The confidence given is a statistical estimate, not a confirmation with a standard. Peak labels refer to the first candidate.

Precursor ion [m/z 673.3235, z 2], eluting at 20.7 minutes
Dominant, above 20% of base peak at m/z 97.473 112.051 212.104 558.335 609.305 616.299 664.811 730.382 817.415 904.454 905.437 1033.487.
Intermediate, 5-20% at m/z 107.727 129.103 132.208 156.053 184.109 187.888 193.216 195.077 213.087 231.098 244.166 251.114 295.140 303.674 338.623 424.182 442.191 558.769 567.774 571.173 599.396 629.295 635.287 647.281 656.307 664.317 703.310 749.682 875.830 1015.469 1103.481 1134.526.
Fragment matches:
y2 +PK 244.166
y5 +TGR 558.335
y7 +GN[Deamidated] 730.382
y8 +S 817.415
y9 +S 904.454
y10 +E 1033.487
y11 +T 1134.526
y11 2+ 567.774
y12 2+ +P 616.299
b2 +NP 212.104
b4 +TE 442.191
y1-H2O 129.103
y10-H2O 1015.469
y11-H2O 2+ 558.769
b2-NH3 195.077
b3-H2O 295.140
b4-H2O 424.182
a2 184.109
prec-H2O 2+ 664.317
prec-NH3 2+ 664.811
internal TE-H2O 213.087
internal TE 231.098
Ranked matches:
1. NPTESSGN[Deamidated]TGRPK (confidence 98%)
Modifications: deamidation on N8
Molecular formula: C53H88N18O23
Mass error: +4.1 ppm
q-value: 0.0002
Protein: Metabotropic glycine receptor (Gpr158, Q8C419)
Precursor neutral mass: 1344.632 Da

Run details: The biological source of the sample is Mus musculus. Enzymatic digestion was performed using trypsin. Fragmentation was carried out by HCD, with Q Exactive Plus as the instrument.